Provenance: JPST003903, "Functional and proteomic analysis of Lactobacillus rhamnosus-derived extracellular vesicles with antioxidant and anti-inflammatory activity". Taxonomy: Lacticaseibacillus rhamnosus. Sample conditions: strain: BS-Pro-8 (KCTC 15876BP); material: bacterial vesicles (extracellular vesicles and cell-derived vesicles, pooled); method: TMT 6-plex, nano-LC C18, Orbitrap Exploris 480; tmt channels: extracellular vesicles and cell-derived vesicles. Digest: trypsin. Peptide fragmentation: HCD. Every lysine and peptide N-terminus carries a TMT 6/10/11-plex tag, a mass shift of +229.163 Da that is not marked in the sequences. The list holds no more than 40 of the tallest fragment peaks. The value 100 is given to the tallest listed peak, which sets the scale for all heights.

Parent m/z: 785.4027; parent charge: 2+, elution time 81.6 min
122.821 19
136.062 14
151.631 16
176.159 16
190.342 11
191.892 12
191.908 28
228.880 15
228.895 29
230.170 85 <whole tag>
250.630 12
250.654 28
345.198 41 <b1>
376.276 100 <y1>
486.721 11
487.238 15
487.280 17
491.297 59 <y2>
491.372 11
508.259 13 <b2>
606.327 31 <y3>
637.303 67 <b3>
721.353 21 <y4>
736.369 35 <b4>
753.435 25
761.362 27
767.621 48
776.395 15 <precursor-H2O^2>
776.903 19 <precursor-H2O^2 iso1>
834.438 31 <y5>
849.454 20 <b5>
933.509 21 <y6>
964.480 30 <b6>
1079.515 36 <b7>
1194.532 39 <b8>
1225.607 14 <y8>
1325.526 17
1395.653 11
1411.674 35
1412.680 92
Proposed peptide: DYEVIDDDK (confidence 0.90)
Modified residues: only the fixed ones
Chemical formula: C63[13C]8H110N12[15N]2O25
Monoisotopic mass: 1568.7976 Da
Precursor error: -4.3 ppm
Bond coverage: 8 of 8
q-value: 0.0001
Protein's organism: Lacticaseibacillus rhamnosus